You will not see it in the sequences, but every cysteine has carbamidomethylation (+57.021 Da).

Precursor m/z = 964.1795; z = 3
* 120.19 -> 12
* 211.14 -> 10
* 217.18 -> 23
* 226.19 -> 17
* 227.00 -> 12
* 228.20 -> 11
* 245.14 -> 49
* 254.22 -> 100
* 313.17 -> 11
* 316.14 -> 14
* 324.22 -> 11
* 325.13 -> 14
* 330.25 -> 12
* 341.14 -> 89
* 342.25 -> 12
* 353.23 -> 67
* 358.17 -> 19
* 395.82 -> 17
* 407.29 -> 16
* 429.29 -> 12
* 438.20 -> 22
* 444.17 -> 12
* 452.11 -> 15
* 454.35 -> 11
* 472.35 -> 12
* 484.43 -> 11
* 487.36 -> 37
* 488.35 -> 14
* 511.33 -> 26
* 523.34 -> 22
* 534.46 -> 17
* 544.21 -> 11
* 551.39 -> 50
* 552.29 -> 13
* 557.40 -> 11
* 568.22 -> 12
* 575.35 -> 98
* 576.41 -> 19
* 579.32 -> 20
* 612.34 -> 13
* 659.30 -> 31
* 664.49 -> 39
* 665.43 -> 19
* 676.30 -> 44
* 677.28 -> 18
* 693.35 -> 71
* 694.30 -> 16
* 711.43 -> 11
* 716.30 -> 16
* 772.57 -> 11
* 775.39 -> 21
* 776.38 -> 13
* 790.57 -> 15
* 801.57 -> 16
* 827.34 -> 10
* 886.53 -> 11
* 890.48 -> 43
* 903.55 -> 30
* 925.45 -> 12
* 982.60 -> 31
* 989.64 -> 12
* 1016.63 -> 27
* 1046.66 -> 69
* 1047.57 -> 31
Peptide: [Delta:H(2)C(2)]-LNVPENPIIPFIEGDGIGVDVTPAM[Oxidation]LK
Assignment confidence: 90%
Next best: none in contention
Calculated monoisotopic mass: 2889.5198 Da
Mass error: -1.1 ppm
Explained intensity: 49%
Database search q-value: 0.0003
Measured neutral mass: 2889.517 Da
Order not shown by the fragments: L1-N2, P4-E5, P10-I17, P23-A24, M25-K27
Interpreted peaks:
* 120.19 -> 12 Imm-F
* 211.14 -> 10 unknown
* 217.18 -> 23 unknown
* 226.19 -> 17 a2
* 227.00 -> 12 unknown
* 228.20 -> 11 unknown
* 245.14 -> 49 unknown
* 254.22 -> 100 b2
* 313.17 -> 11 unknown
* 316.14 -> 14 unknown
* 324.22 -> 11 unknown
* 325.13 -> 14 unknown
* 330.25 -> 12 unknown
* 341.14 -> 89 unknown
* 342.25 -> 12 unknown
* 353.23 -> 67 b3
* 358.17 -> 19 unknown
* 395.82 -> 17 unknown
* 407.29 -> 16 y3
* 429.29 -> 12 unknown
* 438.20 -> 22 unknown
* 444.17 -> 12 unknown
* 452.11 -> 15 unknown
* 454.35 -> 11 unknown
* 472.35 -> 12 unknown
* 484.43 -> 11 unknown
* 487.36 -> 37 unknown
* 488.35 -> 14 unknown
* 511.33 -> 26 unknown
* 523.34 -> 22 unknown
* 534.46 -> 17 unknown
* 544.21 -> 11 unknown
* 551.39 -> 50 unknown
* 552.29 -> 13 unknown
* 557.40 -> 11 y5-H2O or b10 2+
* 568.22 -> 12 unknown
* 575.35 -> 98 y5
* 576.41 -> 19 y5 iso1
* 579.32 -> 20 b5
* 612.34 -> 13 unknown
* 659.30 -> 31 unknown
* 664.49 -> 39 unknown
* 665.43 -> 19 unknown
* 676.30 -> 44 y6
* 677.28 -> 18 y6 iso1
* 693.35 -> 71 b6
* 694.30 -> 16 b6 iso1
* 711.43 -> 11 unknown
* 716.30 -> 16 unknown
* 772.57 -> 11 unknown
* 775.39 -> 21 y7
* 776.38 -> 13 y7 iso1
* 790.57 -> 15 b7
* 801.57 -> 16 unknown
* 827.34 -> 10 unknown
* 886.53 -> 11 b8-NH3
* 890.48 -> 43 y8
* 903.55 -> 30 b8
* 925.45 -> 12 unknown
* 982.60 -> 31 unknown
* 989.64 -> 12 y9
* 1016.63 -> 27 b9
* 1046.66 -> 69 y10
* 1047.57 -> 31 y10 iso1

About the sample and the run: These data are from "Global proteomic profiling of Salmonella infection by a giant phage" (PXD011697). Source species: Salmonella phage SPN3US. Experimental condition: material: cells; medium: M9CA medium with glucose. Proteolysis was carried out with trypsin. Source instrument: Orbitrap Fusion Lumos. Fragments were measured at unit resolution, so match them within 0.5 m/z.